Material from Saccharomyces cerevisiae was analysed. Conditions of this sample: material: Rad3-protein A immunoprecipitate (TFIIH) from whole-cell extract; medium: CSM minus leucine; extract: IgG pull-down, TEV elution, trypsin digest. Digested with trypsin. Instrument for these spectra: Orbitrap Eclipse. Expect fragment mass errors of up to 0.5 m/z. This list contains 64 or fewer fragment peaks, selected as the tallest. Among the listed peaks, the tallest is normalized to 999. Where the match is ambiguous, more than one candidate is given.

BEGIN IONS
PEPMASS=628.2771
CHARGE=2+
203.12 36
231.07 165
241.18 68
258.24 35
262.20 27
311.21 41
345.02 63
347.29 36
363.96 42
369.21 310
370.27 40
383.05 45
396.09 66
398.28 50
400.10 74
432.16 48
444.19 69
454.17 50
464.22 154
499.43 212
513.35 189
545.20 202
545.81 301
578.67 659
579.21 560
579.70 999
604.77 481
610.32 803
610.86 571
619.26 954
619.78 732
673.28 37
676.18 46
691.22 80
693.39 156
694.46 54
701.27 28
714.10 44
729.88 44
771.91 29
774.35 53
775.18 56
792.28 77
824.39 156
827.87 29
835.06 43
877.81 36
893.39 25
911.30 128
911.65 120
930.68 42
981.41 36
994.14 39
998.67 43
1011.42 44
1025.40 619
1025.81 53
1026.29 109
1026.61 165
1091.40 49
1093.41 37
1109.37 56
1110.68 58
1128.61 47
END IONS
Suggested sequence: TENSMQTSTEK
Probability: 99%
Mods: none
Bond coverage: 7 of 10
Order not shown by the fragments: T1-E2, S8-E10
Fragment annotation:
464.22,y4
693.39,y6
347.29,y6^2+
824.39,y7
911.30,y8
1025.40,y9
513.35,y9^2+
231.07,b2
345.02,b3
432.16,b4
691.22,b6
792.28,b7
1109.37,b10
893.39,y8-H2O
545.20,b5-H2O
673.28,b6-H2O
774.35,b7-H2O
775.18,b7-NH3
1091.40,b10-H2O
203.12,a2
619.26,p-H2O^2+
694.46,y6 isotope